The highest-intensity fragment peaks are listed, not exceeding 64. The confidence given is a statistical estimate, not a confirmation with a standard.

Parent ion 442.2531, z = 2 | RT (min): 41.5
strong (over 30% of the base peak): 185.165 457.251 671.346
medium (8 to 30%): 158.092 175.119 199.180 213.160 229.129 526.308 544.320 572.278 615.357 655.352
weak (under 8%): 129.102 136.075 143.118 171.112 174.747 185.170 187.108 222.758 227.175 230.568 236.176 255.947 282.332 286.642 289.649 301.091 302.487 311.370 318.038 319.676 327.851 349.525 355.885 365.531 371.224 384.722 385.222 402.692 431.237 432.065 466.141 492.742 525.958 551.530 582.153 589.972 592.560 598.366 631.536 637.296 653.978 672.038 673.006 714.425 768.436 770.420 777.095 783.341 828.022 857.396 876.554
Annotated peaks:
- 175.119: y1
- 457.251: y5
- 229.129: y5(2+)
- 572.278: y6
- 286.642: y6(2+)
- 671.346: y7
- 770.420: y8
- 213.160: b2
- 158.092: y1-NH3
- 185.165: a2
ID: LVVDPAGGR
Confidence: secure
Modified residues: none; Chemical formula: C38H66N12O12; Theoretical neutral mass: 882.4923 Da; Error: -0.8 ppm; Intensity explained: 53%; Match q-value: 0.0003; Source protein: Carotenoid oxygenase (CHLRE_16g657800v5, A0A2K3CTC9); Position in protein: 325-333; Organism: Chlamydomonas reinhardtii; Precursor neutral mass: 882.492 Da; Residues the ladder does not order: P5-G8

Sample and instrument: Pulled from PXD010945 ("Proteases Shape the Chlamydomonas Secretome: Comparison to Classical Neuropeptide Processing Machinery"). Sample organism: Chlamydomonas reinhardtii. Conditions of this sample: material: soluble secretome of mating gametes; extract: SDS-PAGE gel slice, tryptic digest. Digested with trypsin. Acquisition instrument: Orbitrap Fusion.